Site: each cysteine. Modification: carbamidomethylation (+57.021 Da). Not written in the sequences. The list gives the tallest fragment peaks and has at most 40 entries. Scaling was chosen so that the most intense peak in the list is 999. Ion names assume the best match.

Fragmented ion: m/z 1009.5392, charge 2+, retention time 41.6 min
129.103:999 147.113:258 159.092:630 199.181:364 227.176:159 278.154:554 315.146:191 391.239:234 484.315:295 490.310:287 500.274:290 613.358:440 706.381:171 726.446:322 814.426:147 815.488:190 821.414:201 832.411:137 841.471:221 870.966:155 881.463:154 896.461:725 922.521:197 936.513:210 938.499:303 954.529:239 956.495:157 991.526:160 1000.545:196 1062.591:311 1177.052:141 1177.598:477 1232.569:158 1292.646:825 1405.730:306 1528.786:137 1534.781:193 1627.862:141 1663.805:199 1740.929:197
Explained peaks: 147.113 y1 +K | 278.154 y2 +M | 391.239 y3 +I | 490.310 y4 +V | 706.381 y6 +TD | 821.414 y7 +D | 1062.591 y9 +IK | 1292.646 y11 +N(+0.98)D | 1405.730 y12 +I | 1534.781 y13 +E | 1663.805 y14 +E | 832.411 y14++ | 896.461 y15++ +K | 227.176 b2 +II | 484.315 b4 +KE | 613.358 b5 +E | 726.446 b6 +I | 841.471 b7 +N(+0.98) | 956.495 b8 +D | 1528.786 b13 | 1627.862 b14 +V | 814.426 b14++ | 1740.929 b15 +I | 870.966 b15++ | 129.103 y1-H2O | 938.499 b8-H2O | 199.181 a2 | 1000.545 prec-H2O++ | 500.274 internal IKEE
Potential peptides: {"IIKEEIN(+0.98)DIKDTDVIMK": "99%"}
Modifications: deamidation on N7
Molecular formula: C88H152N20O31S
Mass error: -0.7 ppm
Bond coverage: 13 of 16
Protein: Cyclic GMP-AMP synthase (CGAS, Q8N884)
Location: 283-299

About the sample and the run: Organism of origin: Homo sapiens. Protease used: trypsin. How were the spectra acquired? On Q Exactive, using HCD.